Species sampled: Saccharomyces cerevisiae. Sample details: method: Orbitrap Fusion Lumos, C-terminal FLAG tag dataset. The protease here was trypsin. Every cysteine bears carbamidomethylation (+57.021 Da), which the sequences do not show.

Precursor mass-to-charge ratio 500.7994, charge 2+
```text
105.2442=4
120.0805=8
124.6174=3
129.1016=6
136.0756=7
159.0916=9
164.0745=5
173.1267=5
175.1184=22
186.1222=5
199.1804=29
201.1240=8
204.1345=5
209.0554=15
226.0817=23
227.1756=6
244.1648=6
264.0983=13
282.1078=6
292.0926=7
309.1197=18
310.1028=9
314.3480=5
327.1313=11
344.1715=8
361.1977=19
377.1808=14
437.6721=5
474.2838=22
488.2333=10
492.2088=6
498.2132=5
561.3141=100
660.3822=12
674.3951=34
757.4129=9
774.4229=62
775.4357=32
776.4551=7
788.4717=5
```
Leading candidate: LINVWSIR
Estimated probability: 99%
PTMs: none | Calculated monoisotopic mass: 999.5866 Da | Intensity explained: 43% | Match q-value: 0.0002 | Source protein: tRNA-specific adenosine deaminase subunit TAD3 (TAD3, Q9URQ3) | Position in protein: 36-43 | Precursor neutral mass: 999.584 Da | Stretches of unproven order: W5-I7
What each peak is:
561.3141 → y4
774.4229 → y6
199.1804 → a2
175.1184 → y1
660.3822 → y5
159.0916 → W immonium
201.1240 → internal-SI
227.1756 → b2
173.1267 → internal-SI-CO